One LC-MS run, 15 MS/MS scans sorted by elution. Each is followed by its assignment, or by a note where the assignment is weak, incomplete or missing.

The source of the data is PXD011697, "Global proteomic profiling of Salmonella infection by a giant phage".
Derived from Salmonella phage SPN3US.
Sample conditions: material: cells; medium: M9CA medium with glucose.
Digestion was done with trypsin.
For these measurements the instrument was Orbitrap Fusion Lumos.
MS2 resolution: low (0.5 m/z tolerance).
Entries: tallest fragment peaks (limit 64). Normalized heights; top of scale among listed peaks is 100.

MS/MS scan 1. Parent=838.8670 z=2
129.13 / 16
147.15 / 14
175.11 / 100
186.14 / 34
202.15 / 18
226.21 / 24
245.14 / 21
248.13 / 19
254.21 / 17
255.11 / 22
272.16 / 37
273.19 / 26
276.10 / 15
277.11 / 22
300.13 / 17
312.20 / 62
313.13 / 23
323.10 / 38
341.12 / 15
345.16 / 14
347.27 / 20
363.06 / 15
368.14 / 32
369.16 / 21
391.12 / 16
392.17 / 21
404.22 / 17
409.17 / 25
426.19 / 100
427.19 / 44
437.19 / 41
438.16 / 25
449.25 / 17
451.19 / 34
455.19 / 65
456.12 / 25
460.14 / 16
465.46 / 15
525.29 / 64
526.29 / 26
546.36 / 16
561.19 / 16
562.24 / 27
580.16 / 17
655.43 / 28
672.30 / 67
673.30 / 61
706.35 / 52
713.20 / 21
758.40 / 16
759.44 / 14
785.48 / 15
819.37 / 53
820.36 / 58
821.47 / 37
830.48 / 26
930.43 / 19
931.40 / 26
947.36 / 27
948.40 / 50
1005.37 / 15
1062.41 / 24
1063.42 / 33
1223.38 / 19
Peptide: (-18.01)-EAANSC(+57.02)DQFFVNHR (toss-up, 50%)
What each peak is:
y1 175.11
y3 426.19
y5 672.30
b5 455.19
y4 525.29
y2 312.20
y6 819.37
b5-H2O 437.19
b4 368.14
y10++ 655.43
y7 947.36
y4 13C 526.29
y3-NH3 409.17
b5 13C 456.12
y8 1062.41
a3 226.21
b7-NH3 713.20
y7-NH3 930.43
b3 254.21
b9 1005.37

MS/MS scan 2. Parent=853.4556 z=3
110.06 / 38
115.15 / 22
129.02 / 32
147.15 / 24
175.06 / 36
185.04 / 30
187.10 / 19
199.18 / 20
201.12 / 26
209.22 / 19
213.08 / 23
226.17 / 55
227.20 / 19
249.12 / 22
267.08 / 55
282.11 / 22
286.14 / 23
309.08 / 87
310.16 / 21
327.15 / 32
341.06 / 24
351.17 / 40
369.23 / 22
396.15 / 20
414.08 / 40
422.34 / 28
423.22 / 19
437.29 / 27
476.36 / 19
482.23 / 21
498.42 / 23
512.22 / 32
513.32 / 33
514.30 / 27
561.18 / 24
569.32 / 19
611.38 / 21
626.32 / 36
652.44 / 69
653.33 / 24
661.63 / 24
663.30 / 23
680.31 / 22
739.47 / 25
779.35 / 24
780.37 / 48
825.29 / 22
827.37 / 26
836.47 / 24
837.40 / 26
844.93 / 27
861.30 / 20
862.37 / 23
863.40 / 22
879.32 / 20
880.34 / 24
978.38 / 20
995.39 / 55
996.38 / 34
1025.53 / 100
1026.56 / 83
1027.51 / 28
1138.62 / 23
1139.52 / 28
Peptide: (+42.01)-KHESGVVTDPQTVLPTTTLHEVK (long shot, 25%)
What each peak is:
y9 1025.53
y9 13C 1026.56
b9 995.39
immonium H 110.06
b9 13C 996.38
y9++ 513.32
y1-H2O 129.02
y4 512.22
b3 437.29
y7 827.37
b8 880.34
b7 779.35
b12++ or y12-NH3++ 661.63
y1 147.15
b8-H2O 862.37
y10 1138.62
b9++ 498.42
b6-NH3 663.30
b6 680.31
b9-NH3 978.38

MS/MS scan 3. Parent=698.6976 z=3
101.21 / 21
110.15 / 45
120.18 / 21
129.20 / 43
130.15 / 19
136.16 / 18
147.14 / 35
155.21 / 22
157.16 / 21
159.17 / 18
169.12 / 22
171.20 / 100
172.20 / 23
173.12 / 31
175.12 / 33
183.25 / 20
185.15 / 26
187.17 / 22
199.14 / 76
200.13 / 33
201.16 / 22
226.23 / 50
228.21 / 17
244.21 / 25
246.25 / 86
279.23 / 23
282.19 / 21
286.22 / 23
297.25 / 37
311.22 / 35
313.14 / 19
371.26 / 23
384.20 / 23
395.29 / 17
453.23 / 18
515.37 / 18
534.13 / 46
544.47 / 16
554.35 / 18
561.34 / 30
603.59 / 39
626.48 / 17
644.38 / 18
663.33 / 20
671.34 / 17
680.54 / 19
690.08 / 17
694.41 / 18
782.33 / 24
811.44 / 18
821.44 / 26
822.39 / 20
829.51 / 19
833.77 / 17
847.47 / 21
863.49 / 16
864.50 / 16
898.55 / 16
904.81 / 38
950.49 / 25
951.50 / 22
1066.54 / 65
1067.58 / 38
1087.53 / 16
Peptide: VVSPQAMENAPASLHSLDVK via the M+1 peak (very likely, 90%)
What each peak is:
a2 171.20
y2 246.25
b2 199.14
y10 1066.54
y10++ 534.13
immonium H 110.15
y1-H2O 129.20
y17+++ 603.59
y17++ 904.81
y10 13C 1067.58
y1 147.14
y5 561.34
b3 286.22
y7 811.44
y12++ 626.48
y2-H2O 228.21
y8 898.55

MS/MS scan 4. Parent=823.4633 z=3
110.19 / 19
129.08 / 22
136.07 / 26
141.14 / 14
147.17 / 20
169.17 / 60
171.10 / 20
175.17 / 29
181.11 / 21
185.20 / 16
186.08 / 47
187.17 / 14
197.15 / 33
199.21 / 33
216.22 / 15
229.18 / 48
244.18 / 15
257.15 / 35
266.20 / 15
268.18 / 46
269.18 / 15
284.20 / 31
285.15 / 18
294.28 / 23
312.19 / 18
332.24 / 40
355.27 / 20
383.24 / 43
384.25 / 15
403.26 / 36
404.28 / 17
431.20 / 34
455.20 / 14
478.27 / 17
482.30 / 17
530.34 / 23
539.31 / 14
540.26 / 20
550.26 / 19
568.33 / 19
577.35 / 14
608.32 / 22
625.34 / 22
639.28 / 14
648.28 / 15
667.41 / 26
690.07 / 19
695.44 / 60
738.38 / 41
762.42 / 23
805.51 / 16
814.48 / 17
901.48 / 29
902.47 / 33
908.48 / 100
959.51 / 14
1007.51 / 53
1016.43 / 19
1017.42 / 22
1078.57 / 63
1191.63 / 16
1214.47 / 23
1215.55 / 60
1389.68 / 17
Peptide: unassigned

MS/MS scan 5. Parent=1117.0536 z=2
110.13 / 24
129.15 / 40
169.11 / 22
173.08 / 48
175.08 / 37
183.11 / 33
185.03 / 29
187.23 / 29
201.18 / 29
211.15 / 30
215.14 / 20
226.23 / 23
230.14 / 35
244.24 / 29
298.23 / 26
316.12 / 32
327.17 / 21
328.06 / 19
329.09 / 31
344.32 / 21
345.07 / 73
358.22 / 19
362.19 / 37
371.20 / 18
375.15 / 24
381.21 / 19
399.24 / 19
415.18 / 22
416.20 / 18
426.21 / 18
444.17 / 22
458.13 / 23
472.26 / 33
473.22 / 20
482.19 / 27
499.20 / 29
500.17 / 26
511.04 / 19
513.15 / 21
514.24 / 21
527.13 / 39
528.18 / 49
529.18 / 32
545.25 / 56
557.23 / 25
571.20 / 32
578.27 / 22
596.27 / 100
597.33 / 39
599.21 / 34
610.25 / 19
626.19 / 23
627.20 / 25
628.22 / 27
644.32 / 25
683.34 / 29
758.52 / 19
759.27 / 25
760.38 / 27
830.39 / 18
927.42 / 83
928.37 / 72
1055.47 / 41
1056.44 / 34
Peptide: SLDNDVIASFDKPFSPHGGTK via the M+1 peak (near certain, 99%)
What each peak is:
y6 596.27
y9 927.42
b5 545.25
b5-NH3 or y10++ 528.18
a2 173.08
y10 1055.47
y1-H2O 129.15
y6 13C 597.33
b5-H2O 527.13
y4 362.19
y10 13C 1056.44
b2-H2O 183.11
b3 316.12
b2 201.18
y5 499.20
y7 683.34
y5-NH3 482.19
b6-NH3 627.20
b6 644.32
immonium H 110.13
b6-H2O 626.19
y6-H2O 578.27
y8 830.39

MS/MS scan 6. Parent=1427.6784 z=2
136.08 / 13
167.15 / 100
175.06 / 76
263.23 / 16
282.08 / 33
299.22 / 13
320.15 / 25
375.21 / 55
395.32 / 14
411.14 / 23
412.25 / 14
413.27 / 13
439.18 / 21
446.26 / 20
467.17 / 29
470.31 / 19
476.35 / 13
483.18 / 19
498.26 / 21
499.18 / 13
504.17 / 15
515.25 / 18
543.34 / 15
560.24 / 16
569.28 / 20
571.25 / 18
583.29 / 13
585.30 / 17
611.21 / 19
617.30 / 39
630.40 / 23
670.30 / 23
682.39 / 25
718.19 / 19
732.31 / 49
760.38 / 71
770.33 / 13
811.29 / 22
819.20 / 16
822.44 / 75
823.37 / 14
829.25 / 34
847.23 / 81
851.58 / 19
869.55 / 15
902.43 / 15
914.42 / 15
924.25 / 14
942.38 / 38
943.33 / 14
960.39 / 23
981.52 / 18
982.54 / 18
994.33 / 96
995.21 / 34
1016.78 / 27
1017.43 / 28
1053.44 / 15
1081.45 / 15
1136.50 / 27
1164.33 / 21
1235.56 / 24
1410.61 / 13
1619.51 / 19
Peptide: FDGFVH(+57.02)SIGFAPGDQLDGDYVNAVTR (likely, 70%)
What each peak is:
y9 994.33
b7 847.23
y1 175.06
y7 822.44
b6 760.38
y3 375.21
a6 732.31
b8-H2O 942.38
b7-H2O 829.25
y9 13C 995.21
b4 467.17
b9 1017.43
a10 1136.50
b3 320.15
b11 1235.56
b8 960.39
a4 439.18
y4 446.26
y5 560.24
y5-NH3 543.34
b8-H2O 13C 943.33
y7 13C 823.37
immonium Y 136.08

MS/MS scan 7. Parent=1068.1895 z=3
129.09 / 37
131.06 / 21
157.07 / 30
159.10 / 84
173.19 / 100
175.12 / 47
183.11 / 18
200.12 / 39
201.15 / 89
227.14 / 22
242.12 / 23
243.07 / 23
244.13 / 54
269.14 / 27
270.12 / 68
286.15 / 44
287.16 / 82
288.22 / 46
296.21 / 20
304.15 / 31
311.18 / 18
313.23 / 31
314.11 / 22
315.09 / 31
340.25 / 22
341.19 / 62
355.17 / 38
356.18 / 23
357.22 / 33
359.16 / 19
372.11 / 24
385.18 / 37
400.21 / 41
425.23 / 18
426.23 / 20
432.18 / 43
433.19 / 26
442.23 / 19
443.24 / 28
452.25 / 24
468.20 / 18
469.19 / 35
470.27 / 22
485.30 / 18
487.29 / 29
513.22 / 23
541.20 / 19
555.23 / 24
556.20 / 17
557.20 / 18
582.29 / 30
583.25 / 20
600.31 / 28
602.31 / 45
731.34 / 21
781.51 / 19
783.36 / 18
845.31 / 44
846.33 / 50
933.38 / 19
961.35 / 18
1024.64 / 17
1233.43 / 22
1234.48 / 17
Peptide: SLSAQLINEAQNELELSQGSEDNEGIKER via the M+1 peak (toss-up, 40%); else SLSAQLINEAQNELELSQGSEDN(+0.98)EGIKER (long shot, 20%); else SLSAQLINEAQNELELSQ(+0.98)GSEDNEGIKER (long shot, 10%); else SLSAQLINEAQN(+0.98)ELELSQGSEDNEGIKER (long shot, 10%)
What each peak is, taking the likeliest candidate:
a2 173.19
b2 201.15
y2-NH3 287.16
b3-H2O 270.12
b4-H2O 341.19
y15++ 846.33
y1 175.12
y5 602.31
y7 845.31
y3 432.18
b5-H2O 469.19
y2 304.15
y1-H2O 157.07
b6-H2O 582.29
b5 487.29
b6 600.31
y11 1233.43
y6 731.34
y14++ 781.51
b4 359.16
b2-H2O 183.11
y11 13C 1234.48

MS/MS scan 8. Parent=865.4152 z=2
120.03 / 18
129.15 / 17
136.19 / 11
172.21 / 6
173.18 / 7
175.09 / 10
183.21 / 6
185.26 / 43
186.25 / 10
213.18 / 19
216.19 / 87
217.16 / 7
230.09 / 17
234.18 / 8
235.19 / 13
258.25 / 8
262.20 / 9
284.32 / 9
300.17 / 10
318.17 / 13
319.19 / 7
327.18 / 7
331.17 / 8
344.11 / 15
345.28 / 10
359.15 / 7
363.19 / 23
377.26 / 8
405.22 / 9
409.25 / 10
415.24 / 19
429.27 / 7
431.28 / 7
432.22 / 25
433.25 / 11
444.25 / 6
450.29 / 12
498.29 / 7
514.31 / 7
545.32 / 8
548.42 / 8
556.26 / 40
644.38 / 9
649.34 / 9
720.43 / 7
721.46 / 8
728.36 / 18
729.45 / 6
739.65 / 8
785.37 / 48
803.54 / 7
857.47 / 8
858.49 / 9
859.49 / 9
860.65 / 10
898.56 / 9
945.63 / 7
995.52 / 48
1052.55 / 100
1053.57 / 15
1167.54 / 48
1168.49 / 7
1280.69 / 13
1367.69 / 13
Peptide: TNFSLN(+0.98)GPLGGDFSFR (toss-up, 40%)
What each peak is:
y10 1052.55
b2 216.19
y7 785.37
y11 1167.54
y9 995.52
y4 556.26
b4-H2O 432.22
b3 363.19
immonium F 120.03
y6 728.36
y10 13C 1053.57
y12 1280.69
y13 1367.69
b4 450.29
y3 409.25
y1 175.09
y8 898.56
b5-H2O 545.32
y9++ 498.29
y11 13C 1168.49
b9 945.63
y6 13C 729.45

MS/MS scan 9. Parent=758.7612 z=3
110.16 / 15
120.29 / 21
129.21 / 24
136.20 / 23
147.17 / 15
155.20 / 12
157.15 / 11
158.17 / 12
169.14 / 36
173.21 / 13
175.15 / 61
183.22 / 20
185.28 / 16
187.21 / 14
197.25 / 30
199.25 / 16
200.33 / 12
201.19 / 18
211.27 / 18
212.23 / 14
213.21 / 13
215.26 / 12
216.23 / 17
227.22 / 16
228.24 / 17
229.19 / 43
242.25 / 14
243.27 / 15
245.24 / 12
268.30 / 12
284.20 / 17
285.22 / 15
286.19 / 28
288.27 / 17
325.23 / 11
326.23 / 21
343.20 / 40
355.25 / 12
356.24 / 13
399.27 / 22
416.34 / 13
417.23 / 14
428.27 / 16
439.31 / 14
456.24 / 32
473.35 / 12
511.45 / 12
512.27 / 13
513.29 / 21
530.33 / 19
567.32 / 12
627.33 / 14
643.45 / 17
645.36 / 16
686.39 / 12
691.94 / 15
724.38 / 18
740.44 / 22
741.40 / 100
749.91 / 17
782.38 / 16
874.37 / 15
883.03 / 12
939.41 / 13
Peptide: LSPVLNGLQNLTQLHDIELR via the M+1 peak (very likely, 85%); else LSPVLN(+0.98)GLQNLTQLHDIELR (long shot, 10%)
Either deamidation, or the instrument picked a heavier isotope.
What each peak is, taking the likeliest candidate:
y1 175.15
y12++ 740.44
y3-H2O 399.27
y4-NH3 513.29
b2-H2O 183.22
y4 530.33
b2 201.19
y2 288.27
y5 645.36
y6 782.38
immonium H 110.16
y3 417.23
y4-H2O or y8++ 512.27
a2 173.21
y16++ 939.41
y1-NH3 158.17
y1-H2O 157.15

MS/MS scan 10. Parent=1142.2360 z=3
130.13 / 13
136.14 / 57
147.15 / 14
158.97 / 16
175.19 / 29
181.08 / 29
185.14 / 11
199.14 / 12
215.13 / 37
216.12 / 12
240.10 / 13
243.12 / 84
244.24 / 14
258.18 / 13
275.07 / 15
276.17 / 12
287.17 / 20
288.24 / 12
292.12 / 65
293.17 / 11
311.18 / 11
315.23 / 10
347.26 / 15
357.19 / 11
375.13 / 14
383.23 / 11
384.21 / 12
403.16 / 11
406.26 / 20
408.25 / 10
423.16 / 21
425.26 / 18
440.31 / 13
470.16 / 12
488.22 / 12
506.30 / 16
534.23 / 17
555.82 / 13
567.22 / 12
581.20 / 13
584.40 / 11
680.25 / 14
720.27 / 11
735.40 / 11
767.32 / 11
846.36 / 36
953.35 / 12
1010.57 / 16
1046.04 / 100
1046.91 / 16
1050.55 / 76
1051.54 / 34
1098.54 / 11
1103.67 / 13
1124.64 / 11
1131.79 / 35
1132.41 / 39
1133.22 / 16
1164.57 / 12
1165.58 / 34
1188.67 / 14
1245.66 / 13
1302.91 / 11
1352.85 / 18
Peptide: LEYQWTNNIGDANTIGTRPDN(+0.98)GLLSVGVSYR (very likely, 95%)
What each peak is:
y20++ 1046.04
b2 243.12
y10 1050.55
immonium Y 136.14
y22++ 1132.41
a2 215.13
y16++ 846.36
y10 13C 1051.54
y11 1165.58
y1 175.19
b3 406.26
y3 425.26
b4 534.23
y19++ 1010.57
immonium W 158.97
y4-H2O or a4 506.30
y6 680.25
y23++ 1188.67
y21++ 1103.67
y24++ 1245.66
y5 581.20
y18++ 953.35
y7++ 384.21
y7 767.32
y25++ 1302.91
b5 720.27

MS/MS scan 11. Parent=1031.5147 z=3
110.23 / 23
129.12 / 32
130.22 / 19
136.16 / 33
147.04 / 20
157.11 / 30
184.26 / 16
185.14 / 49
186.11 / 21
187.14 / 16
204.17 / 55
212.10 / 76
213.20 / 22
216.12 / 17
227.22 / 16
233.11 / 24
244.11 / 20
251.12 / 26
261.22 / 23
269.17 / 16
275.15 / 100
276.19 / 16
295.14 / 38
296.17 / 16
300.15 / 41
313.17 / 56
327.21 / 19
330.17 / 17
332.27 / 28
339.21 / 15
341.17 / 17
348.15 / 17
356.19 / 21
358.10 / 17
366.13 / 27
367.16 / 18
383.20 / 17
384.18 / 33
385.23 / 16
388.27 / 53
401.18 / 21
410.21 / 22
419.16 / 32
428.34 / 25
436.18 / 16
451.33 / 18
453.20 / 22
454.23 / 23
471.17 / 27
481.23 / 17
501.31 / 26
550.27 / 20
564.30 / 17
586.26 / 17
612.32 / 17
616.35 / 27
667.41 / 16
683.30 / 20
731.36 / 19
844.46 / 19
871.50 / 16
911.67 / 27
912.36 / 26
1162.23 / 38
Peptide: LADPNTASPYASYLQYGHIAN(+0.98)IDDIIAGK (toss-up, 55%); else LADPNTASPYASYLQ(+0.98)YGHIANIDDIIAGK (long shot, 35%)
The peaks do not settle the modification site.
What each peak is, taking the likeliest candidate:
y3 275.15
y2 204.17
y4 388.27
b2 185.14
b3 300.15
y21++ 1162.23
immonium Y 136.16
y1-H2O 129.12
a2 157.11
y6 616.35
y5 501.31
b7 683.30
y1 147.04
y8 844.46
y7 731.36
b6 612.32
y16++ 871.50

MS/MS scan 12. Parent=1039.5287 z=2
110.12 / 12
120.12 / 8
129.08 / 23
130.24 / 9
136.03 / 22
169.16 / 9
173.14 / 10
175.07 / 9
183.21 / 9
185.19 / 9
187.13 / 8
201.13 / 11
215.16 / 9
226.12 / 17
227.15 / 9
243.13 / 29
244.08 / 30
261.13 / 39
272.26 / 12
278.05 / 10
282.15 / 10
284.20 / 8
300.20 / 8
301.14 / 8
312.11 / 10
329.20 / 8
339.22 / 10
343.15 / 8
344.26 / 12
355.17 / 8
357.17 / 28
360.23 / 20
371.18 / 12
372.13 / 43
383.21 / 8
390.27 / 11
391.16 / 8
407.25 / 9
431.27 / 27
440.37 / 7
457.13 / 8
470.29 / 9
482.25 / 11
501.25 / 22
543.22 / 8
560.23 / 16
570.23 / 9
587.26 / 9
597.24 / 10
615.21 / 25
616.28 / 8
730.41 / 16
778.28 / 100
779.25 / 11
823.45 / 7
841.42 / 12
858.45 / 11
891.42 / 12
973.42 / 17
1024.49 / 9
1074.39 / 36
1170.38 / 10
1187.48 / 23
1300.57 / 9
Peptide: (-18.01)-EFLENYLLTDQGLEAVNK (likely, 75%)
What each peak is:
b6 778.28
b3 372.13
y2 261.13
y10 1074.39
y2-NH3 244.08
y2-H2O 243.13
y4 431.27
b5 615.21
y11 1187.48
y1-H2O 129.08
immonium Y 136.03
b4 501.25
y3 360.23
y9 973.42
y7 730.41
y5 560.23
b7 891.42
a3 344.26
y8-NH3 841.42
y8 858.45
b6 13C 779.25
b5-H2O 597.24
a5 587.26
y12 1300.57
b5 13C 616.28
y5-NH3 543.22
b3-NH3 355.17
immonium F 120.12
y3-NH3 343.15

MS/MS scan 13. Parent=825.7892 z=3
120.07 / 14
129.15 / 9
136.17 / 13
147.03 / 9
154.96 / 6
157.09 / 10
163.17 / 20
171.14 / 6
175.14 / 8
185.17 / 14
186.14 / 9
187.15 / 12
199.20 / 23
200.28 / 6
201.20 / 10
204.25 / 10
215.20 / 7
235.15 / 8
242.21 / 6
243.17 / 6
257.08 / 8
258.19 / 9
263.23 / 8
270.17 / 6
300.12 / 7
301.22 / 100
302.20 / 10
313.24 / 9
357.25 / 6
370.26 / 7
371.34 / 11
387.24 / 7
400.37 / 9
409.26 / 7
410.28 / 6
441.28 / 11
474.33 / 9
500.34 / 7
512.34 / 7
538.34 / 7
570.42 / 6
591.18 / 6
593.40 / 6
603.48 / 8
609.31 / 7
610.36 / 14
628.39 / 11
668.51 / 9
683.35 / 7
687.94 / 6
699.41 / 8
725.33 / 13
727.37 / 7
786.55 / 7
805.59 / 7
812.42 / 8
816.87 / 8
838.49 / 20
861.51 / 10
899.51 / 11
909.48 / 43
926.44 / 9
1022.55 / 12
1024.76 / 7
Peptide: AIQQQ(+0.98)IENPLAQQILSGELVPGK (very likely, 85%); else AIQQ(+0.98)QIENPLAQQILSGELVPGK (long shot, 15%)
The peaks do not settle the modification site.
What each peak is, taking the likeliest candidate:
y3 301.22
b8-NH3 909.48
b2 185.17
y2-NH3 187.15
b4 441.28
y9 899.51
y2 204.25
a2 or b3++ 157.09
y1-H2O 129.15
y4 400.37
b12++ 668.51
b8 926.44
b3 313.24
y1 147.03
y7 699.41
b7 812.42
b6 683.35
y8 786.55
b5 570.42

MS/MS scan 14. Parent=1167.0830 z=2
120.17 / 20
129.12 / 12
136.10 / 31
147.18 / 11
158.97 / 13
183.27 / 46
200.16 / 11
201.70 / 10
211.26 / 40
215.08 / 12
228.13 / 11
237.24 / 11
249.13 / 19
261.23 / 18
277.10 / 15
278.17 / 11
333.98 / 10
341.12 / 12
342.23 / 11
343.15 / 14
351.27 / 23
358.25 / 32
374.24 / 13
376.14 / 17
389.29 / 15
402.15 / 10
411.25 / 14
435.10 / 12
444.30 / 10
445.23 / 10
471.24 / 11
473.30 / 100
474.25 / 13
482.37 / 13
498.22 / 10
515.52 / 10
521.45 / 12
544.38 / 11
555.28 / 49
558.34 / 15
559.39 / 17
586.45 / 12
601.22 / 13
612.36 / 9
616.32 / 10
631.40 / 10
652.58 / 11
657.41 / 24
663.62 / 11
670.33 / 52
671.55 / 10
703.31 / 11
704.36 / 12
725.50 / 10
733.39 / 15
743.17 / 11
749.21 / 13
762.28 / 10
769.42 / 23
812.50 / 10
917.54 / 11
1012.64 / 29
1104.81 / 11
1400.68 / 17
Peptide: LYPLFDIAGPYAGADVN(+0.98)GFGFK (near certain, 99%)
What each peak is:
y6 670.33
y5 555.28
immonium Y 136.10
y10 1012.64
y7 769.42
y3 351.27
immonium F 120.17
a2 249.13
y14 1400.68
b2 277.10
b3 374.24
y1-H2O 129.12
y1 147.18
y4 498.22
b5-H2O 616.32

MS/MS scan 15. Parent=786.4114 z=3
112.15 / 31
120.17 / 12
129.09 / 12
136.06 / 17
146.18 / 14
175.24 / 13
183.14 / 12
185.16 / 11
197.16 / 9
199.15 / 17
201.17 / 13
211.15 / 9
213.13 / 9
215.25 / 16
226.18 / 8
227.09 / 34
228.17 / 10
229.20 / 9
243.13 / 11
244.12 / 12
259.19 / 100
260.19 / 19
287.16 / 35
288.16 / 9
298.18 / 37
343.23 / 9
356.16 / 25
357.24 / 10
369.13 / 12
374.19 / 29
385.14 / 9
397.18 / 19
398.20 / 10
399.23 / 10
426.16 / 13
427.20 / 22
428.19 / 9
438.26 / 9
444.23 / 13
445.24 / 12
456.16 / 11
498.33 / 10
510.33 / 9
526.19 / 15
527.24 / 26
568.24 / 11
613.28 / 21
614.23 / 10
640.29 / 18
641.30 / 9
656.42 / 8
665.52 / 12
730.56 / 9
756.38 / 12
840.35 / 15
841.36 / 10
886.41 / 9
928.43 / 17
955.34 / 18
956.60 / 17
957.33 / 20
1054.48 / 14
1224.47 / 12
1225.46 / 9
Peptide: (+26.02)-FLSAPEAVEYGLVDSILTHRN (very likely, 85%)
What each peak is:
a2 259.19
b2 287.16
b3 374.19
y4 527.24
b3-H2O 356.16
b4-H2O 427.20
y11++ 613.28
y5 640.29
y8 955.34
immonium Y 136.06
y7 840.35
y9 1054.48
y3 426.16
y11 1224.47
immonium F 120.17
y11 13C 1225.46
y5 13C 641.30